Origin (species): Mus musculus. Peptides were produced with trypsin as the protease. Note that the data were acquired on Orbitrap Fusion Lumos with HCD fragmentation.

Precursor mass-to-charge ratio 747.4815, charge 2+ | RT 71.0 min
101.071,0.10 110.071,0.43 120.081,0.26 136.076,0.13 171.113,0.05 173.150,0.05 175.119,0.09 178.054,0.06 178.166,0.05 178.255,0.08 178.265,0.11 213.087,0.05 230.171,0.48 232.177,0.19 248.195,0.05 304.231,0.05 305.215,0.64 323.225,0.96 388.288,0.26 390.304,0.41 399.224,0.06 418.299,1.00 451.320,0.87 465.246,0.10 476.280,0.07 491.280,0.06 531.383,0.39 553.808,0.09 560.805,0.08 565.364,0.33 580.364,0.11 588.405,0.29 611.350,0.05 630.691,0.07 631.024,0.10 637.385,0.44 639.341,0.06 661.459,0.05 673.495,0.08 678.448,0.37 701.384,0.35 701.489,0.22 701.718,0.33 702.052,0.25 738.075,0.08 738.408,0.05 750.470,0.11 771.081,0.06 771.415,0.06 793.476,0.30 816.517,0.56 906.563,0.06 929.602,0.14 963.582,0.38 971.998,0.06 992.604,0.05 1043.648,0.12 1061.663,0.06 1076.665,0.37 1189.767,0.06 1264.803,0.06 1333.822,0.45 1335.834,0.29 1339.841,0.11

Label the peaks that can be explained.
y_1 +K(tmtpro) at 451.32; y_2 +N at 565.36; y_3 +I at 678.45; y_4 +D at 793.48; y_5 +I at 906.56; y_6 +G at 963.58; y_7 +I at 1076.67; b_1 +(tmtpro)-I at 418.30; b_2 +I at 531.38; b_3 +G at 588.41; b_4 +I at 701.49; b_5 +D at 816.52; b_6 +I at 929.60; b_7 +N at 1043.65; a_1 at 390.30; a_4 at 673.50; int(IG) at 171.11; int(IGID) at 399.22; whole tag at 305.22

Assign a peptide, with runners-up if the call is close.
(tmtpro)-IIGIDINK(tmtpro) (99%)

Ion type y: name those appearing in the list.
y1, y2, y3, y4, y5, y6 and y7.

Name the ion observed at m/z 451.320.
Peak at m/z 451.320, assigned y_1: the last residue (K), charge 1+.

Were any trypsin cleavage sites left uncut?
No site was missed.

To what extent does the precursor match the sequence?
The theoretical value, m/z 747.4810, yields a relative error of +0.7 ppm.